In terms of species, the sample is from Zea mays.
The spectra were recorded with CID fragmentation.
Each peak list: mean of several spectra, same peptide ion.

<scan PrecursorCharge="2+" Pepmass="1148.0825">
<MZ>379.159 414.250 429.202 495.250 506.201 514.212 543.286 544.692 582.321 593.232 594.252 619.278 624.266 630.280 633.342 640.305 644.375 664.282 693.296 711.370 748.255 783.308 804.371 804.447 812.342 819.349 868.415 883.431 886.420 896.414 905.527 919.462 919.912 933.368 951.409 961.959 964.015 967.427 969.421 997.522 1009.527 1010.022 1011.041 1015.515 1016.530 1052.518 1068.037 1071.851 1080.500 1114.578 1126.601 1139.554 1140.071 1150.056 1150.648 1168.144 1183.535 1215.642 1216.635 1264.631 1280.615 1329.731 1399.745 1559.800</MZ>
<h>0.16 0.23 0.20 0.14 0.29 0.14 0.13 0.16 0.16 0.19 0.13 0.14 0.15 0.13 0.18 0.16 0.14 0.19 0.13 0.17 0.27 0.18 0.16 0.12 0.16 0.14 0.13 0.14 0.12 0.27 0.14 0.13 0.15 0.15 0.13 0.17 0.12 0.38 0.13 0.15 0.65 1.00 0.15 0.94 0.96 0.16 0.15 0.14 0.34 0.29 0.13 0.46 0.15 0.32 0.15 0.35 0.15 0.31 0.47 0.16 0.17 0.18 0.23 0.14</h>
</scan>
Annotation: 506.201 is y4; 593.232 is y5; 619.278 is int. PFTC(cam)L; 783.308 is b6; 967.427 is b8; 997.522 is y9-18; 1009.527 is y18^2+; 1010.022 is y18^2+ isotope; 1015.515 is y9; 1016.530 is y9 isotope; 1052.518 is a9; 1080.500 is b9; 1114.578 is y10; 1139.554 is prec-17^2+; 1140.071 is prec-17^2+ isotope; 1215.642 is y11; 1280.615 is b11; 1399.745 is y13
Leading candidate: YNPFTC(cam)LAITVPLLVSDDEK
Confidence: fairly high, 90%
Elemental formula: C104H163N23O33S; Backbone bonds with an ion: 9 of 19